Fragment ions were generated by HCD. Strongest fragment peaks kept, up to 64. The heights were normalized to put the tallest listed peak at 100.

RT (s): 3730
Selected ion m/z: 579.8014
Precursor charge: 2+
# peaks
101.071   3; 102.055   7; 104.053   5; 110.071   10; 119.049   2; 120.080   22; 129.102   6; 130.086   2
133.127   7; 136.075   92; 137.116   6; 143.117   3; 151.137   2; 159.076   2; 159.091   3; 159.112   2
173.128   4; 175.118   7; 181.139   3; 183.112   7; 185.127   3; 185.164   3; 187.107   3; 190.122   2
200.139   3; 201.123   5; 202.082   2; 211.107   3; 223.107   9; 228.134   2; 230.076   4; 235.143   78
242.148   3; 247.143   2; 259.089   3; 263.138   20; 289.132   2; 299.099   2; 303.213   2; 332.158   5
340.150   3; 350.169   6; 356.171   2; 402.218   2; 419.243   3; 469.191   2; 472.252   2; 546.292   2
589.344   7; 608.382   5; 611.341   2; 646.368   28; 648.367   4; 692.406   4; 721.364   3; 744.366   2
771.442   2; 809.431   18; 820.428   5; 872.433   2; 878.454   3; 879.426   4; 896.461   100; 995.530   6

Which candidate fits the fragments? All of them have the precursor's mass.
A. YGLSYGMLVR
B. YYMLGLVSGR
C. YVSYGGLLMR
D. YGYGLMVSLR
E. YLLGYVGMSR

Chosen: C (YVSYGGLLMR).

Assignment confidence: 0.99
Ions assigned:
imm(M) 104.053
imm(Y) 136.075
internal-VS-CO 159.112
y1 175.118
internal-VS 187.107
internal-GGL 228.134
a2 235.143
b2 263.138
y2-NH3 289.132
b3-H2O 332.158
b3 350.169
y3-NH3 402.218
y3 419.243
y5 589.344
y6 646.368
y7 809.431
y8-H2O 878.454
y8 896.461
y9 995.530